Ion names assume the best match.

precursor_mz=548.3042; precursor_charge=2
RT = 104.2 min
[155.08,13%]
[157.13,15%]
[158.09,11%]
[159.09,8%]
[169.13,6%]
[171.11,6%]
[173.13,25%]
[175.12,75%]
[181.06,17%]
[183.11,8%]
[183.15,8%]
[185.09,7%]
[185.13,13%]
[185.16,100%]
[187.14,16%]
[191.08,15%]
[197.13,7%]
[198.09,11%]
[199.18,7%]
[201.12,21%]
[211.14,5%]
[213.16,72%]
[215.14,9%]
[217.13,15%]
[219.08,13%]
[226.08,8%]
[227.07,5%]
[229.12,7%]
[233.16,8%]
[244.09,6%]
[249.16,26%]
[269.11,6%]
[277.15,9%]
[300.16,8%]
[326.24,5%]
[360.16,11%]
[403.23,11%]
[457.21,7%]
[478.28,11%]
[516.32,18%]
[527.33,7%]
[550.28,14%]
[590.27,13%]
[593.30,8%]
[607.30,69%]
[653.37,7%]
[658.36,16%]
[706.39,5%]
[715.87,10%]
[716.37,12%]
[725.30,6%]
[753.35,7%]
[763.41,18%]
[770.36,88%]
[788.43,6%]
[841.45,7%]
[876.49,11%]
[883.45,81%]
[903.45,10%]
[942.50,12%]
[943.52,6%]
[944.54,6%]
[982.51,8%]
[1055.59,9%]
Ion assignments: y1 +R 175.12, y4 +PFM 550.28, y5 +G 607.30, y6 +Y 770.36, y7 +I 883.45, y8 +V 982.51, b2 +LV 213.16, b3 +I 326.24, y1-NH3 158.09, y5-NH3 590.27, y6-NH3 753.35, a2 185.16, internal GP 155.08, internal IY-CO 249.16, internal IY 277.15
Top hit: LVIYGPFMR - 0.99
Share of listed intensity explained: 54%
Protein: Methyltransferase (SPO0641, Q5LVQ9)
Residues: 146-154
Taxon: Ruegeria pomeroyi
Measured neutral mass: 1094.594 Da
Residues the ladder does not order: P6-M8
Probable co-eluting peptide: QDPPFDMHYITSTHLLDR (4+, m/z 547.26): b2 244.09, y3 403.23, y4 516.32, y5 653.37, y7 841.45, y8 942.50, y9 1055.59

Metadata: The study's record names Alteromonas macleodii and Ruegeria pomeroyi DSS-3. Sample details: strain: DSS-3; material: cells; medium: glucose + acetate. Proteins were cut into peptides with trypsin. Recorded on Orbitrap Fusion.